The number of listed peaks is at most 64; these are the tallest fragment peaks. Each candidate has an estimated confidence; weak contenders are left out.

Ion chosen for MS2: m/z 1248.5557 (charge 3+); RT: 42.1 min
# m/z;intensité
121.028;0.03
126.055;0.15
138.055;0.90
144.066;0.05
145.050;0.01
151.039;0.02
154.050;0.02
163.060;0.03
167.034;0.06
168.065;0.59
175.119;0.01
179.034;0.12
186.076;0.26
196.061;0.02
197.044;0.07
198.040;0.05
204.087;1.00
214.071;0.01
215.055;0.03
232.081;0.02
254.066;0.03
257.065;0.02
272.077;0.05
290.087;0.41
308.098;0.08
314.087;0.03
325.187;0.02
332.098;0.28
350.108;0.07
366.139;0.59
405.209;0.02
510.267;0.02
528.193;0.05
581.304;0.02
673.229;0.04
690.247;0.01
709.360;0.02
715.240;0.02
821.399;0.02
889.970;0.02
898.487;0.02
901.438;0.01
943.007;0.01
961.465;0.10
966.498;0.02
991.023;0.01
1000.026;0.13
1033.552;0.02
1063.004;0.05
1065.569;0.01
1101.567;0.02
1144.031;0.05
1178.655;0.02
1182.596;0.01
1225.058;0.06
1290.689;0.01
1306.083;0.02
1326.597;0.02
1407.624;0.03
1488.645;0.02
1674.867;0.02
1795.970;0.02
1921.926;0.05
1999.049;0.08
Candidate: NPLGQAQSAVVINVTER plus an N-glycan near 1947 Da; its composition is open, taking the precursor as the M+1 isotope peak
Assignment confidence: 90%
Measured neutral mass: 3742.645 Da
Peaks accounted for: 138.055: oxonium HexNAc fragment | 144.066: oxonium HexNAc fragment | 168.065: oxonium HexNAc-2H2O | 175.119: y1 | 186.076: oxonium HexNAc-H2O | 204.087: oxonium HexNAc | 325.187: b3 | 366.139: oxonium HexHexNAc | 405.209: y3 | 510.267: b5 | 528.193: oxonium Hex2HexNAc | 581.304: b6 | 709.360: b7 | 898.487: Y0^2 | 966.498: b10 | 1000.026: Y1^2 | 1065.569: b11 | 1101.567: Y2^2 | 1178.655: b12 | 1182.596: Y3^2 | 1795.970: Y0 | 1999.049: Y1

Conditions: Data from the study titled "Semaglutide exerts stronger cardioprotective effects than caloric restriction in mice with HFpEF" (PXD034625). Species sampled: Mus musculus. Proteins from plasma digested with trypsin, peptides fractionated offline (Dionex Ultimate 3000), separated by Easy-nLC 1200 and measured on Orbitrap Exploris 480 or Q Exactive HF; DDA library runs, DIA for samples. Recorded for this sample: material: blood plasma. Peptides were generated by digestion with trypsin. Fragmentation was done with HCD.